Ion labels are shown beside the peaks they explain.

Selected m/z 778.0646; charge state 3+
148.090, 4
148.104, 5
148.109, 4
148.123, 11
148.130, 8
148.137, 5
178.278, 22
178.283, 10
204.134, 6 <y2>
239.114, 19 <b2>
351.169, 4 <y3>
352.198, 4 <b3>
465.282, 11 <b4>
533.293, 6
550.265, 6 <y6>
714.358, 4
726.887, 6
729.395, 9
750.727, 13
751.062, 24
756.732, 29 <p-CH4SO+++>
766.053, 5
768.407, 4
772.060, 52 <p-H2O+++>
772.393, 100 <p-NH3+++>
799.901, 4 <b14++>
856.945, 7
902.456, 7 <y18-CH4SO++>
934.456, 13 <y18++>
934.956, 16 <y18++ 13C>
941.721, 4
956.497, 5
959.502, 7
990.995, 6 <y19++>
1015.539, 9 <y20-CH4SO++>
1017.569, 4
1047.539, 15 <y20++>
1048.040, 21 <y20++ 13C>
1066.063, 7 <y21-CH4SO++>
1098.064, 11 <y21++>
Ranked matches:
1) HTIIPDRIEAGTFM(ox)IAGAAM(ox)GK, probable, 90%
Modified residues: oxidation on M14 and oxidation on M20 | Monoisotopic mass: 2331.1715 Da | Protein match: UDP-N-acetylglucosamine 1-carboxyvinyltransferase 2 (murAB, P19670) | Precursor neutral mass: 2331.172 Da | Order not shown by the fragments: P5-M14, I15-A16, G17-A19, G21-K22

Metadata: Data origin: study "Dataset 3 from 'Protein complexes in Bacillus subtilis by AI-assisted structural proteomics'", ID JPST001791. The material is from Bacillus subtilis subsp. subtilis str. 168. Cells crosslinked in suspension with DSSO, lysed; soluble proteome fractionated by protein SEC into pools; tryptic digestion; crosslinked peptides enriched by SCX and separated by peptide SEC; Orbitrap Fusion Lumos or Q Exactive HF LC-MS/MS. The sample: strain: 168; material: cells, soluble proteome; treatment: in-cell crosslinking with DSSO; extract: crosslinked peptides enriched by cation exchange and size exclusion chromatography. Protease for the digest: trypsin. Run on Orbitrap Fusion Lumos.